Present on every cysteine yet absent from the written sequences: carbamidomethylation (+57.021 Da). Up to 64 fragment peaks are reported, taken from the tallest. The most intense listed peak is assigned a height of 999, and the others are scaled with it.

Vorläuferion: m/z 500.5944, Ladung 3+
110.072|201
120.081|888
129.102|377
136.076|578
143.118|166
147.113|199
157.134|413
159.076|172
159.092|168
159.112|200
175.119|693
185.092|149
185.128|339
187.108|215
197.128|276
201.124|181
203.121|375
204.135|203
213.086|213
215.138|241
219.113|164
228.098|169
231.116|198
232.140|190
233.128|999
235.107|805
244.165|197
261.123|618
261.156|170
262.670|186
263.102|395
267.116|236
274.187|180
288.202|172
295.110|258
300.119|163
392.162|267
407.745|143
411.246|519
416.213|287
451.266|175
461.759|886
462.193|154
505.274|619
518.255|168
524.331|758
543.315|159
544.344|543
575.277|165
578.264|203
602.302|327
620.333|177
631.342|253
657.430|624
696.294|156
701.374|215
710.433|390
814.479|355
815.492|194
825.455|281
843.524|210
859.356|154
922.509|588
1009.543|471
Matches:
  PYMVSPDSVLHVR (confidence 99%)
Modifications: none; Chemical formula: C67H106N18O19S; Calculated monoisotopic mass: 1498.7602 Da; Backbone bonds with an ion: 10 of 12; Order not shown by the fragments: P1-Y2, S8-V9
Matched peaks:
| m/z | ion |
|---|---|
| 110.072 | immonium H |
| 136.076 | immonium Y |
| 159.112 | int(VS-CO) |
| 175.119 | y1 |
| 185.092 | int(SP) |
| 187.108 | int(VS) |
| 203.121 | int(MV-CO) |
| 213.086 | int(PD) |
| 231.116 | int(MV) |
| 233.128 | a2 |
| 261.123 | b2 |
| 262.670 | y4++ |
| 267.116 | int(YM-CO) |
| 274.187 | y2 |
| 295.110 | int(YM) |
| 300.119 | int(SPD) |
| 392.162 | b3 |
| 411.246 | y3 |
| 461.759 | y8++ |
| 505.274 | y9++ |
| 524.331 | y4 |
| 578.264 | b5 |
| 620.333 | y11++ |
| 710.433 | y6 |
| 825.455 | y7 |
| 922.509 | y8 |
| 1009.543 | y9 |

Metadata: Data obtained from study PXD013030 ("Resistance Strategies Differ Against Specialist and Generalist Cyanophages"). Conditions of this sample: organism: Synechococcus; treatment: uninfected. The protease used was trypsin. Fragmentation: HCD; instrument: Q Exactive.